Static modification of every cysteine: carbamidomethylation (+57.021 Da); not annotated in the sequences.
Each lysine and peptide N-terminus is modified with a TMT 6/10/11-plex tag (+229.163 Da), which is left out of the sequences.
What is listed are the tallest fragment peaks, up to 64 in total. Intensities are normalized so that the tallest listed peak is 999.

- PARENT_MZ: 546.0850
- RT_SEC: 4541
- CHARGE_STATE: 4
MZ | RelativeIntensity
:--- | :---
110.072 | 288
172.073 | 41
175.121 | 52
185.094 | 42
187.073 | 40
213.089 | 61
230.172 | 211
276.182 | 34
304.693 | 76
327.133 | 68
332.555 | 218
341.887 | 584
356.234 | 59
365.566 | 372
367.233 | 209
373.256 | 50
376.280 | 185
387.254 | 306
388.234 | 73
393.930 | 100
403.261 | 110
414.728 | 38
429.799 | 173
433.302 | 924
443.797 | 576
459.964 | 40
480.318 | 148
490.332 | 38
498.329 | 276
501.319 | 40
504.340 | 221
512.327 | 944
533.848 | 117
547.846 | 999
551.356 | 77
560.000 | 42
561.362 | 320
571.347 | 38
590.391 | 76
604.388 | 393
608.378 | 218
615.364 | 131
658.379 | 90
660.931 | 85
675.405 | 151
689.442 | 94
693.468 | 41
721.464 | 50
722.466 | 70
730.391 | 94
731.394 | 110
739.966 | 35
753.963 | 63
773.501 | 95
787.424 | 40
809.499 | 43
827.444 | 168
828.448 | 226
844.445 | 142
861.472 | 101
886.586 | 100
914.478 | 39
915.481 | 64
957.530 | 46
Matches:
1. KGEIHALLGENGAGK | 99%
PTMs: only the fixed ones
Formula: C88[13C]12H168N23[15N]3O27
Calculated mass: 2180.2886 Da
Precursor error: +10.2 ppm
Intensity explained: 69%
Bonds covered: 12 of 14
Organism: Desulfitobacterium hafniense
Measured neutral mass: 2180.311 Da
Fragment assignments:
ion	m/z
immonium H	110.072
internal NG	172.073
internal GE	187.073
intact tag	230.172
b5(3+)	341.887
b6(3+)	365.566
y1	376.280
b3(2+)	387.254
b7(3+)	403.261
y2	433.302
b4(2+)	443.797
b9(3+)	459.964
y3	504.340
b5(2+)	512.327
b6(2+)	547.846
b12(3+)	560.000
y4	561.362
b7(2+)	604.388
y5-NH3	658.379
b8(2+)	660.931
y5	675.405
b9(2+)	689.442
b10(2+)	753.963
b3	773.501
y6-NH3	787.424
y7-NH3	844.445
y7	861.472
b4	886.586
y8-NH3	957.530
Apparently also in the isolation window: HLAGLSPDNIVNR/3 at m/z 545.65, with y1 175.121, y3 388.234, b2 480.318, y4 501.319, b3 551.356, b4 608.378, y5 615.364, b5 721.464, y6 730.391, y7 827.444, y8 914.478

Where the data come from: Source species: Desulfitobacterium hafniense DCB-2. Sample details: strain: DCB-2; material: cells; extract: OFF-Gel peptide fraction; fraction: 09. Proteins were proteolysed with trypsin. The spectra come from Orbitrap Fusion Lumos, and fragmentation was by HCD.